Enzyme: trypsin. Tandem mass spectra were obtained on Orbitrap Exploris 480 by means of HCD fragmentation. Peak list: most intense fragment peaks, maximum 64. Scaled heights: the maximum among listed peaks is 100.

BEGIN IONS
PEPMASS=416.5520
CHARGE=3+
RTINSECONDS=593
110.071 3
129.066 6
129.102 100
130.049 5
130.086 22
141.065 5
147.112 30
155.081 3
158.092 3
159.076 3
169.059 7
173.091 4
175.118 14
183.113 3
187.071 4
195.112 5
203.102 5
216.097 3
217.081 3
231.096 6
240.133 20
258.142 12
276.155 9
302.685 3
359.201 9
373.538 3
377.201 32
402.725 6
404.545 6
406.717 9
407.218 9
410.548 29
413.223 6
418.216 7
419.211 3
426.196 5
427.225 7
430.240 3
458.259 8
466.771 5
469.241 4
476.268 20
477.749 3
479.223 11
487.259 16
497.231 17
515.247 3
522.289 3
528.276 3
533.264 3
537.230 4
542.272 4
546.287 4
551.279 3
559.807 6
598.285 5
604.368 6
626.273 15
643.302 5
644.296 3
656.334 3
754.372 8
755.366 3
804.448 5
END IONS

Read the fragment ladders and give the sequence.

The precursor at m/z 416.5520, charge 3+, has a neutral mass of 1246.634 Da.

From a start of water plus a proton (19.018), the y ions read from the C-terminal end:
y1 147.112: +128.094 = K
y2 276.155: +129.043 = E
y3 377.201: +101.046 = T
y4 476.268: +99.067 = V
y5 604.368: +128.100 = K
y7 804.448: +200.080 = a gap, perhaps A + E, or C + P
MH+ minus the last y ion: 443.19 = a gap, left open

b series, read from the N-terminus, beginning at a proton (1.007):
b ion 187.071: +186.064 = a gap, perhaps W, or A + D, or E + G
b ion 515.247: +328.176 = a gap, left open
b ion 644.296: +129.049 = E

Joining the ladders at b 187.071 and y 804.448: 257.13 = a gap, perhaps A + W, or E + K, or R + T
Joining the ladders at b 515.247 and y 804.448: 71.05 = A

Putting the steps together: [186.064][257.13]AEKVTEK. This is not a full sequence.

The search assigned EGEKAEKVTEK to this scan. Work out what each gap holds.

The gap of 186.064 is EG, calculated 186.064.
The gap of 257.13 is EK, calculated 257.138.
Whole peptide: calculated 1246.640 Da, measured 1246.634.

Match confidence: very high
Ions assigned:
y1: 147.112
y2: 276.155
y3: 377.201
y4: 476.268
y5: 604.368
y5++: 302.685
y7: 804.448
y7++: 402.725
y8++: 466.771
y10++: 559.807
y10+++: 373.538
b2: 187.071
b5: 515.247
b6: 644.296
b10++: 551.279
y1-H2O: 129.102
y1-NH3: 130.086
y2-H2O: 258.142
y4-H2O: 458.259
y9-H2O++: 522.289
b2-H2O: 169.059
b4-H2O: 426.196
b5-H2O: 497.231
b6-H2O: 626.273
b7-H2O: 754.372
b7-NH3: 755.366
b8-H2O++: 427.225
b9-H2O++: 477.749
b10-H2O++: 542.272
a2: 159.076
precursor-H2O+++: 410.548
internal TE-CO: 203.102
internal TE: 231.096